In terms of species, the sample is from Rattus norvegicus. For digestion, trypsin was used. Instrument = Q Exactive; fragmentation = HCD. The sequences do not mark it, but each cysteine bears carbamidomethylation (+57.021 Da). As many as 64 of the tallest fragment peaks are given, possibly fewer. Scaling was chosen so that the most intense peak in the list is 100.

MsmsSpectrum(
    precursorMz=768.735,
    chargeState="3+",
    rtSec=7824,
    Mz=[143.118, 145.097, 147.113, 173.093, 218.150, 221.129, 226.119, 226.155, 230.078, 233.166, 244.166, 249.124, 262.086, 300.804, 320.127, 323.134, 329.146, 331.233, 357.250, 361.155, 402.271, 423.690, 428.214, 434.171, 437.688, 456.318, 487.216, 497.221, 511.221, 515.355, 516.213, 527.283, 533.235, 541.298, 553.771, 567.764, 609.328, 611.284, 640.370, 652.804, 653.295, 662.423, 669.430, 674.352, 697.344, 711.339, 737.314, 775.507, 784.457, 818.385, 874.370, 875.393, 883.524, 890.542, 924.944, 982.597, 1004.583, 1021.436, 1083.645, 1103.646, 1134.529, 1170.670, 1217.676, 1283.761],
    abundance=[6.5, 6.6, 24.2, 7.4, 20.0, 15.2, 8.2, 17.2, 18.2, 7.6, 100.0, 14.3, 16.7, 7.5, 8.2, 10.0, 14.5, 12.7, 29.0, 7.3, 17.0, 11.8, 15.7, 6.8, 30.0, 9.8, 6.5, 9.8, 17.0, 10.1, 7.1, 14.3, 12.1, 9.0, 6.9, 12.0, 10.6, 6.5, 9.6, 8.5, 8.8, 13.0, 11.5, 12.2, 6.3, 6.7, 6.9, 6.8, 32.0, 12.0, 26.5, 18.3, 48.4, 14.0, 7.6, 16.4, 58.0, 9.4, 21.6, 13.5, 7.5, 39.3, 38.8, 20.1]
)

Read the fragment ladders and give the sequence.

The precursor sits at m/z 768.735 with charge 3+, so the neutral mass is 2303.183 Da.

The y ladder begins at 19.018 (water plus a proton) and is read from the C-terminus:
y1 147.113: +128.095 = K
y2 244.166: +97.053 = P
y3 357.250: +113.084 = L/I
y4 456.318: +99.068 = V
y6 669.430: +213.112 = possibly G + R, or N + V (order not shown)
y7 784.457: +115.027 = D
y8 883.524: +99.067 = V
y9 982.597: +99.073 = V
y10 1083.645: +101.048 = T
y11 1170.670: +87.025 = S
y12 1283.761: +113.091 = L/I
Step from the final y ion to the whole peptide (MH+): 1020.43 = a gap, not read here

b series, read from the N-terminus, starting from a proton (1.007):
b2 230.078: +229.071 = possibly D + N (order not shown)
b4 487.216: +257.138 = possibly E + K, or R + T (order not shown)
b6 737.314: +250.098 = possibly S + Y (order not shown)
b7 874.370: +137.056 = H
b8 1021.436: +147.066 = F
b9 1134.529: +113.093 = L/I

From these steps alone: <gap 229.071><gap 257.138><gap 250.098>HFLSTVVD<gap 213.112>VLPK. Each L may be isoleucine.

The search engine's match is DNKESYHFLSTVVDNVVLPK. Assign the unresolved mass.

229.071 = DN (calculated 229.070)
257.138 = KE (calculated 257.138)
250.098 = SY (calculated 250.095)
213.112 = NV (calculated 213.111)
Its calculated mass is 2303.180 Da, and the precursor gives 2303.183.

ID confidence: 0.99
Marked peaks: 147.113 is y1; 226.155 is y2-H2O; 230.078 is b2; 244.166 is y2; 329.146 is internal VDN; 357.250 is y3; 428.214 is internal VVDN; 437.688 is b7(2+); 456.318 is y4; 487.216 is b4; 511.221 is b8(2+); 567.764 is b9(2+); 611.284 is b10(2+); 652.804 is b11-H2O(2+); 653.295 is b11-NH3(2+); 669.430 is y6; 711.339 is b12(2+); 737.314 is b6; 784.457 is y7; 818.385 is b14(2+); 874.370 is b7; 883.524 is y8; 924.944 is b16(2+); 982.597 is y9; 1021.436 is b8; 1083.645 is y10; 1134.529 is b9; 1170.670 is y11; 1283.761 is y12